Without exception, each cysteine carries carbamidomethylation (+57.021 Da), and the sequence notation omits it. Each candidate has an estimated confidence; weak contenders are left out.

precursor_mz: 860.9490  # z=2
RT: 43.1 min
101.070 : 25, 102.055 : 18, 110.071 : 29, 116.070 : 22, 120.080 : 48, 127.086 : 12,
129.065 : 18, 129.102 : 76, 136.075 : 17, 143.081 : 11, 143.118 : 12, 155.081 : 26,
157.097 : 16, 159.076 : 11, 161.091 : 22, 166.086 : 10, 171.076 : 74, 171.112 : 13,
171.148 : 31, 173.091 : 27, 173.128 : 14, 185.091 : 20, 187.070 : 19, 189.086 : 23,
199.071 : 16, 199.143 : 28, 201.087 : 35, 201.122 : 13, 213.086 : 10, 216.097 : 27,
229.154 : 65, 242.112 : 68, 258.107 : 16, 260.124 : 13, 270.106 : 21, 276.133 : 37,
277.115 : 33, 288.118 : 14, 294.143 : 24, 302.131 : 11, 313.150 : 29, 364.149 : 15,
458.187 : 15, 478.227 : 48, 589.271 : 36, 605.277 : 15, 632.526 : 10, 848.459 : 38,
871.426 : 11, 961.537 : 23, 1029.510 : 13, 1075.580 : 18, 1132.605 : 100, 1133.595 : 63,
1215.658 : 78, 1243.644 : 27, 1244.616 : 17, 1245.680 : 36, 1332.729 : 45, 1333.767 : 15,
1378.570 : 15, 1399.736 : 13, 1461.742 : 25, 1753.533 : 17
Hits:
1. STAESIGNIRTLPSQF	99%
PTMs: none | Formula: C74H121N21O26 | Mass error: +2.5 ppm | Bond coverage: 12 of 15 | Taxon: Pseudomonas aeruginosa | Observed mass: 1719.883 Da | Cleavage: one end was not made by the enzyme | Residues the ladder does not order: S1-T2, T11-L12, P13-S14
Marked peaks:
m/z 101.07: imm(Q)
m/z 102.06: imm(E)
m/z 120.08: imm(F)
m/z 143.12: IG-CO internal
m/z 155.08: TA-H2O internal
m/z 157.10: PS-CO internal
m/z 161.09: a2
m/z 166.09: y1
m/z 171.08: b2-H2O
m/z 171.11: IG internal
m/z 173.09: TA internal
m/z 173.13: SI-CO internal
m/z 185.09: PS internal
m/z 189.09: b2
m/z 201.09: AE internal
m/z 201.12: SI internal
m/z 216.10: SQ internal
m/z 242.11: b3-H2O
m/z 260.12: b3
m/z 270.11: AES-H2O internal
m/z 276.13: y2-H2O
m/z 277.12: y2-NH3
m/z 288.12: AES internal
m/z 294.14: y2
m/z 302.13: TAE internal
m/z 313.15: PSQ internal
m/z 364.15: y3-NH3
m/z 458.19: b5-H2O
m/z 478.23: y4
m/z 589.27: b6
m/z 848.46: y7
m/z 961.54: y8
m/z 1029.51: b10
m/z 1075.58: y9
m/z 1132.61: y10
m/z 1215.66: a12
m/z 1243.64: b12
m/z 1245.68: y11
m/z 1332.73: y12
m/z 1461.74: y13

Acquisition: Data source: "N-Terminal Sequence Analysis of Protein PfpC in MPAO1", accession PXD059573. The origin of the sample is Pseudomonas aeruginosa PAO1. Conditions of this sample: strain: MPAO1; extract: in-gel protease digest. Proteins were digested with chymotrypsin. Acquisition was done on Q Exactive HF.